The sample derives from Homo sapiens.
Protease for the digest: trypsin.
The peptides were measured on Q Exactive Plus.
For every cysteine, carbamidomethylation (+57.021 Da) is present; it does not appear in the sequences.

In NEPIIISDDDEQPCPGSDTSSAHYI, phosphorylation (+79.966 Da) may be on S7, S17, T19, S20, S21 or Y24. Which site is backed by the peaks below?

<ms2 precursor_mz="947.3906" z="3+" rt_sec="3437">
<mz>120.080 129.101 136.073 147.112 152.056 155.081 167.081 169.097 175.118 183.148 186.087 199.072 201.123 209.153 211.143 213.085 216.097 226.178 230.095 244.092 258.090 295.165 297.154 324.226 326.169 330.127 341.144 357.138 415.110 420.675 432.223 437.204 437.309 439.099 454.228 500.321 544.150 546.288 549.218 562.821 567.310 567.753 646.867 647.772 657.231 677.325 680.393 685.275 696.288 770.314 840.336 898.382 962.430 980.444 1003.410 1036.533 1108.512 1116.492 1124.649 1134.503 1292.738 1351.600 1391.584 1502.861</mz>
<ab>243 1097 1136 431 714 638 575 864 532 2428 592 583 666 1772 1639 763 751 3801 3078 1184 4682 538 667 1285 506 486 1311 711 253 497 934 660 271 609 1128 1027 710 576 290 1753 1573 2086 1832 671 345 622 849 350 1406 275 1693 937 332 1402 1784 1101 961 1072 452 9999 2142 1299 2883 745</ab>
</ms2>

The peptide is NEPIIIS[Phospho]DDDEQPCPGSDTSSAHYI, with the modification on S7. The observation of y11(2+) at 567.753, y11 at 1134.503 and y13 at 1391.584 is consistent with S7 and inconsistent with S17. Judged by y11(2+) at 567.753, y11 at 1134.503 and y13 at 1391.584, the fit is to S7 and not to T19. Agreement with y11(2+) at 567.753, y11 at 1134.503 and y13 at 1391.584 is found for S7 but not for S20.

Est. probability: 99%
Peak assignments:
| m/z | ion |
|---|---|
| 136.073 | imm Y |
| 155.081 | int. PG |
| 183.148 | int. PI-CO |
| 211.143 | int. PI |
| 216.097 | a2 |
| 230.095 | int. PC-CO |
| 244.092 | b2 |
| 258.090 | int. PC |
| 295.165 | y2 |
| 324.226 | int. PII |
| 341.144 | b3 |
| 357.138 | int. PGSD |
| 432.223 | y3 |
| 437.204 | b4-NH3 |
| 437.309 | int. PIII |
| 454.228 | b4 |
| 567.310 | b5 |
| 567.753 | y11(2+) |
| 647.772 | y12(2+) |
| 677.325 | y6 |
| 680.393 | b6 |
| 696.288 | y13(2+) |
| 962.430 | b8 |
| 980.444 | y9 |
| 1116.492 | y11-H2O |
| 1134.503 | y11 |
| 1351.600 | b12-H3PO4 |
| 1391.584 | y13 |